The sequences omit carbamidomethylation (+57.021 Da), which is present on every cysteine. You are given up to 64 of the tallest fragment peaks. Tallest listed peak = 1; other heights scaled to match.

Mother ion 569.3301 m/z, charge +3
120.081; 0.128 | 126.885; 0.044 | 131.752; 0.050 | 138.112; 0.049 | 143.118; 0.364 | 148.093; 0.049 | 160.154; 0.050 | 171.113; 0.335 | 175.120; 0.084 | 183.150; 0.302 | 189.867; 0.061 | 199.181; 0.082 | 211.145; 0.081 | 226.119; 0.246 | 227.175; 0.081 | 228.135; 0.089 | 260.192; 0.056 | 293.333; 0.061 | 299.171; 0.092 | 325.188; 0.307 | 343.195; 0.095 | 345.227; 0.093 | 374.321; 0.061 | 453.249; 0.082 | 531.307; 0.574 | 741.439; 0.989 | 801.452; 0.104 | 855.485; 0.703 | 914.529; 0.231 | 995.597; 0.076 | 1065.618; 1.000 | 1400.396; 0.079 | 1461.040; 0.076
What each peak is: 143.118 is a2, 171.113 is b2, 175.120 is y1, 183.150 is internal PL-CO, 211.145 is internal PL, 226.119 is internal QP, 228.135 is internal VQ, 299.171 is internal AVQ, 325.188 is b4-H2O, 343.195 is b4, 345.227 is y3, 453.249 is internal QPLN, 531.307 is y4, 741.439 is y6, 855.485 is y7, 1065.618 is y9
Top candidate: AVATAVQPLNPLWAVR (confidence 99%)
Chemical formula: C79H128N22O20 | Mass error: +0.6 ppm | Intensity explained: 80% | Bonds covered: 8 of 15 | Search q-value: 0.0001 | From protein: 1-acylglycerol-3-phosphate O-acyltransferase ABHD5 (LOC113503193, A0A7E5WKH5) | Location: 234-249 | Species: Trichoplusia ni | Observed mass: 1704.968 Da | Order not shown by the fragments: A1-V2, A3-T4, A5-Q7, P8-L9, P11-L12, A14-V15

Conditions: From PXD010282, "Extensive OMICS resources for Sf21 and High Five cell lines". Species in the dataset: Spodoptera frugiperda and Trichoplusia ni. Sample details: strain: High Five; material: cells; extract: tryptic peptides, high pH reversed-phase prefractionated; method: MaxQuant Andromeda peak list, HCD FTMS. Digestion enzyme: trypsin. Charge deconvolution was applied to those fragments whose charge was readable.